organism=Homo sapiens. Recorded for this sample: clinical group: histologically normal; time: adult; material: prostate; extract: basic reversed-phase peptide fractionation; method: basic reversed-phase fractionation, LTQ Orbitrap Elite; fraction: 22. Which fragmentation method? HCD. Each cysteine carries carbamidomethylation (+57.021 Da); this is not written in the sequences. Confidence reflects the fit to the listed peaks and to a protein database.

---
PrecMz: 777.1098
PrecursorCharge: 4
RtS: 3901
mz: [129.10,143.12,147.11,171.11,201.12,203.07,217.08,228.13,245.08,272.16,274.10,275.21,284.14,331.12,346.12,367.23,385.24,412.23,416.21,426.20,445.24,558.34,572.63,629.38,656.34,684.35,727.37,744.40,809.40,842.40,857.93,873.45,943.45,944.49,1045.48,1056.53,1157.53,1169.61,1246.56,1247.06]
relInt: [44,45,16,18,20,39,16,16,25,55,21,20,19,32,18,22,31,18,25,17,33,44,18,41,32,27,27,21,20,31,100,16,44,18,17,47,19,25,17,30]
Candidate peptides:
1. SDAGLGLGDETDEMPSTEKDLAEDAPWKK (99%)
Modified residues: none; Calculated monoisotopic mass: 3104.4132 Da; Intensity explained: 61%; Protein match: Filamin-C (FLNC, Q14315); Protein positions: 8-36; Taxon: Homo sapiens; Measured neutral mass: 3104.410 Da; Order not shown by the fragments: S1-D2, L5-L7, G8-M14, S16-L21, P26-W27
Interpreted peaks:
* 857.93 = y15²⁺
* 143.12 = GL-CO internal
* 558.34 = y4
* 129.10 = y1-H2O
* 629.38 = y5
* 203.07 = b2
* 331.12 = b4
* 1247.06 = y22²⁺ 13C
* 727.37 = y6-NH3
* 245.08 = DE internal
* 274.10 = b3
* 744.40 = y6
* 809.40 = y14²⁺
* 275.21 = y2
* 284.14 = PW internal
* 171.11 = GL internal
* 412.23 = PWK internal
* 944.49 = y8
* 346.12 = DET internal
* 1246.56 = y22²⁺
* 426.20 = b5-H2O
* 873.45 = y7
* 228.13 = GLG internal
* 217.08 = TD internal
* 147.11 = y1